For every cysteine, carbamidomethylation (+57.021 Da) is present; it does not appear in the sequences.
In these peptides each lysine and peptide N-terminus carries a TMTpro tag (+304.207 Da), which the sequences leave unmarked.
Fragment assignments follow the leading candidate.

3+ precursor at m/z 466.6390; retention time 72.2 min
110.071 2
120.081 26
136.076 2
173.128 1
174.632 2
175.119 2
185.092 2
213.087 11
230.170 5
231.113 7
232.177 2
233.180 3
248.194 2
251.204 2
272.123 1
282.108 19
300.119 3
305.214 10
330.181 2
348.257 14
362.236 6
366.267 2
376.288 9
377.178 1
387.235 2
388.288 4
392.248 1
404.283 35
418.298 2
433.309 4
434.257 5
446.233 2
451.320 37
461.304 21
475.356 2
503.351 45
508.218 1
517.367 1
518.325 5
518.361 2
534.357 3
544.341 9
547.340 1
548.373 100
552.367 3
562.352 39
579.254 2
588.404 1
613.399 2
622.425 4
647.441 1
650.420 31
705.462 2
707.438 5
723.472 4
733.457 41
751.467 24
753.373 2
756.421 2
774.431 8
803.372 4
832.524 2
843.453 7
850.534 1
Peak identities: 451.320 is y1+ +K | 548.373 is y2+ +P | 647.441 is y3+ +V | 404.283 is b1+ +V | 503.351 is b2+ +V | 650.420 is b3+ +F | 751.467 is b4+ +T | 850.534 is b5+ +V | 433.309 is y1-H2O+ | 733.457 is b4-H2O+ | 832.524 is b5-H2O+ | 376.288 is a1+ | 475.356 is a2+ | 622.425 is a3+ | 723.472 is a4+ | 120.081 is immonium F | 305.214 is tag ion
Possible identities:
1. VVFTVPK - 99%
Molecular formula: C55[13C]14H114N10[15N]4O15
Calculated monoisotopic mass: 1396.8939 Da
Explained intensity: 62%
Bond coverage: 6 of 6
Order not shown by the fragments: none

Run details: The sample was taken from Rattus norvegicus. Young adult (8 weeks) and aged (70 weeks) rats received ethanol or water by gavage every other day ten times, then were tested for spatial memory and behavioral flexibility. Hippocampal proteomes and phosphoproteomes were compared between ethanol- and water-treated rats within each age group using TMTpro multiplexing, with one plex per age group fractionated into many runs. Experimental condition: material: hippocampus; time: aged (70 weeks old at start); tmt mix: ethanol gavage and water gavage rats; fraction: 22. Peptides were generated by digestion with trypsin. Acquired on Q Exactive HF.